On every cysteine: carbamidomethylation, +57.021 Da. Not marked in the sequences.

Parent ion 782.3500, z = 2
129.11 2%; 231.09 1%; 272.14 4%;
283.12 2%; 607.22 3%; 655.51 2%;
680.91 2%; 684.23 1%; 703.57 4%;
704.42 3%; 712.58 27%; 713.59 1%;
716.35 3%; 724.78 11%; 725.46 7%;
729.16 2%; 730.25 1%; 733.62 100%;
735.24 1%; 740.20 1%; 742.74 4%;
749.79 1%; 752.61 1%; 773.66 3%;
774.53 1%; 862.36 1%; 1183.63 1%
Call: none found
Observed mass: 1562.685 Da

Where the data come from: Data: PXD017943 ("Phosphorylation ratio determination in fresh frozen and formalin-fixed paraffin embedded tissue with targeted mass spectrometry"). The sample material stems from Homo sapiens. Sample conditions: material: fresh frozen brain tissue; clinical group: normal brain. These spectra were measured on Orbitrap Fusion Lumos. The fragment scans are low resolution (about ±0.5 m/z).